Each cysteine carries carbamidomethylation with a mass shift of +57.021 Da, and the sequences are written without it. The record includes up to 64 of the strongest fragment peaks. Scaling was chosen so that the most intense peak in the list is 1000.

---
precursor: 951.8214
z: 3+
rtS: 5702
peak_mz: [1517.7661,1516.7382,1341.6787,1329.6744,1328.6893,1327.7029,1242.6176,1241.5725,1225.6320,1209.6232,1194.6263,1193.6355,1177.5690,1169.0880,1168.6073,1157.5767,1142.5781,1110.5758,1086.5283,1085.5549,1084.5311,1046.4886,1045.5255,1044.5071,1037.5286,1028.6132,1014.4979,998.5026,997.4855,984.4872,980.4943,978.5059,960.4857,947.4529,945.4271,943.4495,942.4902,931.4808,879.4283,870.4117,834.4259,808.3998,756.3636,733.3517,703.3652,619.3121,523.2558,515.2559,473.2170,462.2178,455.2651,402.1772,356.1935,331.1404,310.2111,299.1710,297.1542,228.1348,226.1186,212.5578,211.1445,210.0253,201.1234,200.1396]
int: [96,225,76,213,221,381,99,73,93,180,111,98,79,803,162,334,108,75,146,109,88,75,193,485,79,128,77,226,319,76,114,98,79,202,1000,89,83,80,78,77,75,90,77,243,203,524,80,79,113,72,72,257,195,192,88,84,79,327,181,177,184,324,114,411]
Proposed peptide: NIQVDEANLLTWQGLIVPDNPPYDK at M+1 - 0.90
PTMs: none; Chemical formula: C129H198N32O41; Monoisotopic mass: 2851.4392 Da; Matched intensity: 41%; From protein: Ubiquitin-conjugating enzyme E2 L3 (UBE2L3, P68036); Location: 24-48; Precursor neutral mass: 2852.442 Da (M+1 peak); Order taken from the database: N1-I2, D5-L9, T11-Q13, G14-L15, P18-D19, P21-K25
Ion assignments: a(2) (200.1396), b(2) (228.1348), ANL internal (299.1710), IVP internal (310.2111), b(3) (356.1935), b(4) (455.2651), y(8)²⁺ (473.2170), y(5) (619.3121), y(6) (733.3517), y(8) (945.4271), b(9) (997.4855), y(9) (1044.5071), b(10) (1110.5758), y(10) (1157.5767), b(11)-H2O (1193.6355), y(12) (1327.7029)

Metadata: The sample material stems from Homo sapiens. Proteolysis was carried out with trypsin. The experiment used HCD for fragmentation.